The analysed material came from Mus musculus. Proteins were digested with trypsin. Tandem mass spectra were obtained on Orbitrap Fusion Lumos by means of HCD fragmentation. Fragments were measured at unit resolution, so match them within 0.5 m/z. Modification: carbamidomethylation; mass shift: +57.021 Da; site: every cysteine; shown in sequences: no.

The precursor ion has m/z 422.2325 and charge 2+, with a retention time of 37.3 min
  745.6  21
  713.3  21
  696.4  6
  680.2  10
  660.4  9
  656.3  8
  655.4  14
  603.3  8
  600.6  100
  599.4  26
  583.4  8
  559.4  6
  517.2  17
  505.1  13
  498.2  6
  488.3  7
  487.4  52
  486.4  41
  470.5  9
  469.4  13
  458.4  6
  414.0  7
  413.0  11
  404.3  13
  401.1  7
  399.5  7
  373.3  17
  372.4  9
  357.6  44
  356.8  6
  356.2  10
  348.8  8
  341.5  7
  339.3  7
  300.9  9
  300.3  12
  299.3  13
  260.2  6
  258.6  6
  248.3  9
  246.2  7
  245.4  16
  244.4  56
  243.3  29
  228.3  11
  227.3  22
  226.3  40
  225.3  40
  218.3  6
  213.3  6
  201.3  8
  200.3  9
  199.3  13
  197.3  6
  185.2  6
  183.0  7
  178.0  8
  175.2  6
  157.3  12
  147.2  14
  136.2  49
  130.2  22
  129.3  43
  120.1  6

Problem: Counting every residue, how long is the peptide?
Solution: A total of 7 residues.

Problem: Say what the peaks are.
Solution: 147.2 = y1+ +K, 357.6 = y3+ +LP, 600.6 = y5+ +KD, 372.4 = b3+ +ENK, 487.4 = b4+ +D, 129.3 = y1-H2O+, 469.4 = b4-H2O+, 244.4 = y2+ or b2+, 300.9 = y5++ or b5++, 583.4 = b5-NH3+ or y5-NH3+, 488.3 = b4+ iso1

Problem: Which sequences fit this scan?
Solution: ENKDLPK (prob. 95%)

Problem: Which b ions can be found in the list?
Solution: b3 and b4.

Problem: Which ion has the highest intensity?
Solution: That peak, m/z 600.6, is y5+: the last 5 residues (KDLPK), charge 1+.

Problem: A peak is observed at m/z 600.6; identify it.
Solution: The signal at m/z 600.6 is annotated y5+: the last 5 residues (KDLPK), charge 1+.

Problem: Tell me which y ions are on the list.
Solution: y1, y3 and y5.